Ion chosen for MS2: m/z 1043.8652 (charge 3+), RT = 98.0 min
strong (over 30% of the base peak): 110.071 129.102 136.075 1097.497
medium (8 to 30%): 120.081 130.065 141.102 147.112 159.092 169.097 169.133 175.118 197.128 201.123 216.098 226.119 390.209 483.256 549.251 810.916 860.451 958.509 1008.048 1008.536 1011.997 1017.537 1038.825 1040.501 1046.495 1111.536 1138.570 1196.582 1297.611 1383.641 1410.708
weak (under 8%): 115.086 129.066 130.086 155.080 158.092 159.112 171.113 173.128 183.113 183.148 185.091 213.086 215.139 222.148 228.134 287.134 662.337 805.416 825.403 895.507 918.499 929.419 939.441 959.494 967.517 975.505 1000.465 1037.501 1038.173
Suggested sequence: KEIAEAYLGYPVTNAVITVPAYFNDSQR (90%)
Modified residues: none | Molecular formula: C143H217N35O44 | Mass error: -2.6 ppm | Share of listed intensity explained: 62% | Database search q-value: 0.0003 | Protein match: Heat shock 70 kDa protein 1A (HSPA1A, P0DMV8) | Location: 128-155 | Species: Homo sapiens | Neutral mass: 3128.574 Da
What each peak is: 175.118 is y1 | 390.209 is y3 | 929.419 is y7 | 1000.465 is y8 | 1097.497 is y9 | 549.251 is y9^2 | 1196.582 is y10 | 1297.611 is y11 | 1410.708 is y12 | 805.416 is b7 | 918.499 is b8 | 975.505 is b9 | 1138.570 is b10 | 810.916 is b15^2 | 860.451 is b16^2 | 967.517 is b18^2 | 158.092 is y1-NH3 | 958.509 is b18-H2O^2 | 1008.048 is b19-H2O^2 | 1008.536 is b19-NH3^2 | 1038.173 is parent-NH3^3 | 141.102 is int(PA-CO) | 169.097 is int(PA) | 169.133 is int(PV-CO) | 171.113 is int(LG) | 173.128 is int(VT-CO) | 183.113 is int(VT-H2O) | 197.128 is int(PV) | 201.123 is int(VT) | 215.139 is int(IT) | 216.098 is int(TN) | 287.134 is int(TNA) | 483.256 is int(PVTNA) | 120.081 is immonium F | 136.075 is immonium Y

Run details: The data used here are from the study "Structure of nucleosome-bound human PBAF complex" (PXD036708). Origin (species): Homo sapiens. Sample conditions: strain: Expi293F; material: purified recombinant PBAF complex bound to acetylated nucleosome; treatment: DSS cross-linking with ADP-BeF3. Enzyme: trypsin. Acquisition: HCD on Q Exactive.